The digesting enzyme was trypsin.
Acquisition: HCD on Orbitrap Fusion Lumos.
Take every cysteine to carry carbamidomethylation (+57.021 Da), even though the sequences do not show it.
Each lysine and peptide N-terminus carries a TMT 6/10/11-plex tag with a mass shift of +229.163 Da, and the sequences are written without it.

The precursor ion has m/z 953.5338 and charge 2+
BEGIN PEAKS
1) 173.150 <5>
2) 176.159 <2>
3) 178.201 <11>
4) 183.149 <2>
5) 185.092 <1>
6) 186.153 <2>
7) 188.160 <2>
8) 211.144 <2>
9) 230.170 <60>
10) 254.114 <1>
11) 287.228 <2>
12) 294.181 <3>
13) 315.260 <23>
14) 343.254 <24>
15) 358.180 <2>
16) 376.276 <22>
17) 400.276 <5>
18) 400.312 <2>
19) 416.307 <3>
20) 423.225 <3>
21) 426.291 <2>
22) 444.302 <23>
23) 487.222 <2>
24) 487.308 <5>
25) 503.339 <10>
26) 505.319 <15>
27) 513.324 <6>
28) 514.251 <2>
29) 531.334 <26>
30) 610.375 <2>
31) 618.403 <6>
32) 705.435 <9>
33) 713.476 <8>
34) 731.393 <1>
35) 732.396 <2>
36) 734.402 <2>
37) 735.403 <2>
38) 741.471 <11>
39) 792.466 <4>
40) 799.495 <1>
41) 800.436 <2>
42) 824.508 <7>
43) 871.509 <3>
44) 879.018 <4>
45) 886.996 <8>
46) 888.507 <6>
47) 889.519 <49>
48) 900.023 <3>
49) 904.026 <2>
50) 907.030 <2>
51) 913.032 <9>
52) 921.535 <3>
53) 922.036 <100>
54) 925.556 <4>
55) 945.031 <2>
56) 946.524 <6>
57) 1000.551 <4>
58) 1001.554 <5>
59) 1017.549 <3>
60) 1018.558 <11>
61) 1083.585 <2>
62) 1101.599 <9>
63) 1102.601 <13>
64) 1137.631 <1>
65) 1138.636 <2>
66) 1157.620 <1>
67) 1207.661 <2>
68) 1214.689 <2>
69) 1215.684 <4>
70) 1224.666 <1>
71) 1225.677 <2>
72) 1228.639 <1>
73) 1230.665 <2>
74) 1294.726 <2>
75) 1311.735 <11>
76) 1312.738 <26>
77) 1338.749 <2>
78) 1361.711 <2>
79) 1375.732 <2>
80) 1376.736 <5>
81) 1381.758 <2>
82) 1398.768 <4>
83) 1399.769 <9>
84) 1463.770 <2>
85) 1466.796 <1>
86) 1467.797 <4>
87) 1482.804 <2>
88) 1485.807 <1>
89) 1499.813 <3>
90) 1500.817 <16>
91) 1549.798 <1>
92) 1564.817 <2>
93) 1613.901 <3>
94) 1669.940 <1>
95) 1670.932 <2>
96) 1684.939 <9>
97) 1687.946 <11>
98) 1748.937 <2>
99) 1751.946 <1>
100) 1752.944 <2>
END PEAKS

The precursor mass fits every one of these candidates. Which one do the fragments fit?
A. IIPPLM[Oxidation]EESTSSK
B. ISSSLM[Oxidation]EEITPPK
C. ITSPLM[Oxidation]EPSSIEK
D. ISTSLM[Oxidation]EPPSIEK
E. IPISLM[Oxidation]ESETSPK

The answer is C.

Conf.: very strong, 99%
Assignments:
376.276 → y(1)
505.319 → y(2)
618.403 → y(3)
705.435 → y(4)
792.466 → y(5)
889.519 → y(6)
1018.558 → y(7)
1375.732 → y(10)
343.254 → b(1)
444.302 → b(2)
531.334 → b(3)
741.471 → b(5)
888.507 → b(6)
1017.549 → b(7)
487.308 → y(2)-H2O
871.509 → y(6)-H2O
1000.551 → y(7)-H2O
1101.599 → y(8)-CH4SO
1214.689 → y(9)-CH4SO
1311.735 → y(10)-CH4SO
1398.768 → y(11)-CH4SO
1499.813 → y(12)-CH4SO
426.291 → b(2)-H2O
513.324 → b(3)-H2O
610.375 → b(4)-H2O
824.508 → b(6)-CH4SO
1137.631 → b(9)-CH4SO
1224.666 → b(10)-CH4SO
1466.796 → b(12)-CH4SO
315.260 → a(1)
416.307 → a(2)
503.339 → a(3)
713.476 → a(5)
921.535 → parent-CH4SO++
358.180 → int PLM[Oxidation]
487.222 → int PLM[Oxidation]E
514.251 → int PSSIE
230.170 → tag ion
1138.636 → b(9)-CH4SO isotope